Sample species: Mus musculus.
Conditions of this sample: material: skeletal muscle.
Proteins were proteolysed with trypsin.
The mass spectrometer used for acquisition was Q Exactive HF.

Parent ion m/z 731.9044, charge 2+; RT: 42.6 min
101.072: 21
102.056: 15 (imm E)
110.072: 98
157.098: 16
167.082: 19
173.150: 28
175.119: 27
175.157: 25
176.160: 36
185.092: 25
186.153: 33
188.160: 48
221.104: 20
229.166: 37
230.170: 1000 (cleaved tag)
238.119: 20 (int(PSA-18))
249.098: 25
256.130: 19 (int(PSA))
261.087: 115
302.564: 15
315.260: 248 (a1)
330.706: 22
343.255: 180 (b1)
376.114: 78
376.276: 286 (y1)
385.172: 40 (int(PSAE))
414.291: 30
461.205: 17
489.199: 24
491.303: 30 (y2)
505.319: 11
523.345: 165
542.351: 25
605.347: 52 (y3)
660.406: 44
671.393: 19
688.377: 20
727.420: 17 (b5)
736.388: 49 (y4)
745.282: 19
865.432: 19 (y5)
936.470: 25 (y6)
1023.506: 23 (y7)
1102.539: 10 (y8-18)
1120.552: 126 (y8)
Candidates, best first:
1. (tmt)-IPSAEMNDK(tmt) (prob. 99%)
Modifications: a TMT 6/10/11-plex tag on the N-terminus and a TMT 6/10/11-plex tag on K9
Molecular formula: C57[13C]8H109N13[15N]2O20S
Precursor mass error: +2.7 ppm
Matched intensity: 67%
Bonds covered: 8 of 8
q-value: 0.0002
Species: Mus musculus
Order not shown by the fragments: none